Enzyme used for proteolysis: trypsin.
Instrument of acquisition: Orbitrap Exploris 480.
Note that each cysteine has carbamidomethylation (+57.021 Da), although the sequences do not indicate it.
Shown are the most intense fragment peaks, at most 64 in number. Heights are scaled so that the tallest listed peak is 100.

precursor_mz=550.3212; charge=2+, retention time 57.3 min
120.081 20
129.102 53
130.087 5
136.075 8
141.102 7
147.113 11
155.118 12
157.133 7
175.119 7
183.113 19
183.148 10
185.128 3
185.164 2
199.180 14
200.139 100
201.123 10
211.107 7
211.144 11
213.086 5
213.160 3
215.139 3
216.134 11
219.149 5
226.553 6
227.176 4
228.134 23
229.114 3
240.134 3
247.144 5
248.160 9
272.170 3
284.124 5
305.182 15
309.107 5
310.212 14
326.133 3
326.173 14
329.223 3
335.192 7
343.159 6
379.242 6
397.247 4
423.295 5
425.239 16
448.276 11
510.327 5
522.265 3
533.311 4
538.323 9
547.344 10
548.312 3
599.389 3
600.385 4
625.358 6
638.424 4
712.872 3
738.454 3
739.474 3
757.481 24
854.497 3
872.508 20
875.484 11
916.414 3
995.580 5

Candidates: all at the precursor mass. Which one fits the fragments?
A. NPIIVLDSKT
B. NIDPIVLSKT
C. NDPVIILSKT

Choose B, NIDPIVLSKT. Matched b and y ion counts: 2 for A, 9 for B and 3 for C.

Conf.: 99%
Assigned peaks: a2 at 200.14; y7 at 757.48; b2 at 228.13; y8 at 872.51; int DPIV at 425.24; int PIV at 310.21; int IDP at 326.17; y4 at 448.28; y5 at 547.34; y2 at 248.16; b2-NH3 at 211.11; y3 at 335.19; y7++ at 379.24; b3 at 343.16; int PIVLS at 510.33; int PIVL at 423.30; int PIVLSK at 638.42; y8-H2O at 854.50; y7-H2O at 739.47; b3-NH3 at 326.13